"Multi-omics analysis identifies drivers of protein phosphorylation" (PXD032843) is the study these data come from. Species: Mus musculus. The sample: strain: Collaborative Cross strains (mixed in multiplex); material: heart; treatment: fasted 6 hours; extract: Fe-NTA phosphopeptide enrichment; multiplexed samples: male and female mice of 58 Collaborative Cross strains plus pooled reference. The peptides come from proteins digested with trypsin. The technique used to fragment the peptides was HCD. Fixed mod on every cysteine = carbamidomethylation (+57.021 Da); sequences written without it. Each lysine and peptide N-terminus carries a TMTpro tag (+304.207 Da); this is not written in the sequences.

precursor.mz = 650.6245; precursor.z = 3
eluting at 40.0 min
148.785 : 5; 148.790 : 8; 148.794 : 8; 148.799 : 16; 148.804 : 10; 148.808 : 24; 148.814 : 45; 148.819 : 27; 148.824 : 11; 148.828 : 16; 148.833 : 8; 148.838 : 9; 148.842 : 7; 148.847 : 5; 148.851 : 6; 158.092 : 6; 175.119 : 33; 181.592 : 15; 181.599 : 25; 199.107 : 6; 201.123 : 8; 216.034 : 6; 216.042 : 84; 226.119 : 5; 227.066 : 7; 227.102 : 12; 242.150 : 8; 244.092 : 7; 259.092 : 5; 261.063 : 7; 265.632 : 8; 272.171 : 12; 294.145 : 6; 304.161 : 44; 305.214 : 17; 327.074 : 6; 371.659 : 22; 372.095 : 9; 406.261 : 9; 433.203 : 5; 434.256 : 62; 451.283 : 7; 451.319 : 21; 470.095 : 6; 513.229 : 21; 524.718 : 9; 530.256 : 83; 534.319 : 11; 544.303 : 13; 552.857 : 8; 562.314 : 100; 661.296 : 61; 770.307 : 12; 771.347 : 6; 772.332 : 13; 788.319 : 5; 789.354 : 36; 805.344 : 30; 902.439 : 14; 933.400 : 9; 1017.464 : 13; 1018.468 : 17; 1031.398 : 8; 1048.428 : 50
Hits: {"EQY[Phospho]QDLQMPEER": "99%"}
Modified residues: phosphorylation on Y3; Elemental formula: C73[13C]7H126N19[15N]2O31PS; Matched intensity: 66%; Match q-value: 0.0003; Source protein: Plakophilin-2 (Pkp2, Q9CQ73); Location: 571-582; Precursor neutral mass: 1948.852 Da; Order not shown by the fragments: none
Labelled peaks: 175.119 -> y1 | 304.161 -> y2 | 433.203 -> y3 | 530.256 -> y4 | 265.632 -> y4^2 | 661.296 -> y5 | 789.354 -> y6 | 902.439 -> y7 | 1017.464 -> y8 | 434.256 -> b1 | 562.314 -> b2 | 805.344 -> b3 | 933.400 -> b4 | 1048.428 -> b5 | 158.092 -> y1-NH3 | 513.229 -> y4-NH3 | 771.347 -> y6-H2O | 772.332 -> y6-NH3 | 544.303 -> b2-H2O | 788.319 -> b3-NH3 | 1031.398 -> b5-NH3 | 406.261 -> a1 | 534.319 -> a2 | 199.107 -> PE-CO internal | 227.102 -> PE internal | 242.150 -> LQ internal | 244.092 -> QD internal | 259.092 -> EE internal | 372.095 -> QY[Phospho] internal | 216.042 -> immonium Y(ph) | 305.214 -> whole tag